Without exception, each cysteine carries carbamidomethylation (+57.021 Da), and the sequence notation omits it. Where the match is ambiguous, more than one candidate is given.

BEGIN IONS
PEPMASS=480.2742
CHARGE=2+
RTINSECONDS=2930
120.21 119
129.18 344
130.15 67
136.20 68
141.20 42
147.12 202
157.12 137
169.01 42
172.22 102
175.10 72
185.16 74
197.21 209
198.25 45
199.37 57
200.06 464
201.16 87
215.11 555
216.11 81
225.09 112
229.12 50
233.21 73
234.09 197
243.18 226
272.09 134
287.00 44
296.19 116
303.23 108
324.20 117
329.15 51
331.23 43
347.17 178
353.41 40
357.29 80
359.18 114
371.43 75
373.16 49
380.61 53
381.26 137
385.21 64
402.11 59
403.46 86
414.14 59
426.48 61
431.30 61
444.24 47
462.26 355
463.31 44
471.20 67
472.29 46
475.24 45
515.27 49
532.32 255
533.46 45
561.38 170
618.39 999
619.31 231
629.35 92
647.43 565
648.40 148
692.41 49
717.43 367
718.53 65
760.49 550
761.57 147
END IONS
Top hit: ELVGVDLSK (99%)
PTMs: none
Elemental formula: C42H74N10O15
Error: +0.3 ppm
Intensity explained: 48%
Bond coverage: 7 of 8
Observed mass: 958.534 Da
Residues whose order the peaks leave open: E1-L2
Peak annotations: 129.18 -> y1-H2O, 147.12 -> y1, 215.11 -> a2, 225.09 -> b2-H2O, 234.09 -> y2, 243.18 -> b2, 324.20 -> b3-H2O, 329.15 -> y3-H2O, 347.17 -> y3, 359.18 -> y7++, 381.26 -> b4-H2O, 444.24 -> y4-H2O, 462.26 -> y4, 463.31 -> y4 isotope, 561.38 -> y5, 618.39 -> y6, 619.31 -> y6 isotope, 717.43 -> y7, 718.53 -> y7 isotope

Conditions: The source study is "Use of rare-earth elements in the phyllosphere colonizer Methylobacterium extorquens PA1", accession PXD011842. The sample material stems from Methylorubrum extorquens PA1. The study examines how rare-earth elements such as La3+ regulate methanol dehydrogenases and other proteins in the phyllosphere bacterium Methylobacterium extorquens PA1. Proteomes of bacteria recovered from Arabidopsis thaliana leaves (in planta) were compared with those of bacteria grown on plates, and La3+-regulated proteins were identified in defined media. Proteolysis was carried out with trypsin. The instrument in this experiment was Orbitrap Fusion; ions were fragmented by HCD. The fragment scans are low resolution (about ±0.5 m/z).